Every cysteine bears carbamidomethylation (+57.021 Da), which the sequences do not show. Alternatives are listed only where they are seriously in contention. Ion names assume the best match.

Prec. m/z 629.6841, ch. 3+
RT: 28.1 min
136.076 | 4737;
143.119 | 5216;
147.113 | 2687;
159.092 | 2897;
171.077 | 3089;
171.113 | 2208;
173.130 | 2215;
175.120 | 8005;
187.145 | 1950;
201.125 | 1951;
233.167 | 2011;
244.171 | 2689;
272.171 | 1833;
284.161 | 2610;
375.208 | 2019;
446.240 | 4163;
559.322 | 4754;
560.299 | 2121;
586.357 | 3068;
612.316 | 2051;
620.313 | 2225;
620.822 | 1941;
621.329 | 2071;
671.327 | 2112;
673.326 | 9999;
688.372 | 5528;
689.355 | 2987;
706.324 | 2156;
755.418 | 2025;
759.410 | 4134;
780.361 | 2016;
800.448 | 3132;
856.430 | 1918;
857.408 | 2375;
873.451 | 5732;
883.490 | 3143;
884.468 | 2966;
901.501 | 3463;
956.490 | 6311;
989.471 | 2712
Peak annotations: 175.120 -> y1, 244.171 -> b2, 446.240 -> y4, 559.322 -> y5, 586.357 -> b5, 671.327 -> y6-NH3, 688.372 -> y6, 759.410 -> y7, 800.448 -> b7, 856.430 -> y8-NH3, 873.451 -> y8, 883.490 -> b8-H2O, 884.468 -> b8-NH3, 901.501 -> b8
Candidate: K[Methyl]TTLQVDTLNAELAAER
Confidence in the match: 0.90
Competing matches: nothing close
Monoisotopic mass: 1886.0109 Da
Explained intensity: 42%
Bonds covered: 10 of 16
From protein: Myosin-10 (MYH10, P35580)
Location: 1761-1777

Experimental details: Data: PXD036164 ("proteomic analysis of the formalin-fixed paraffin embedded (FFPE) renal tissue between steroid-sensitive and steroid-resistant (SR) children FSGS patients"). The sample originates from Homo sapiens. Experimental condition: material: kidney biopsy, formalin-fixed paraffin-embedded; clinical group: focal segmental glomerulosclerosis (children). Protease used: trypsin. Fragmentation: HCD; instrument: Q Exactive HF.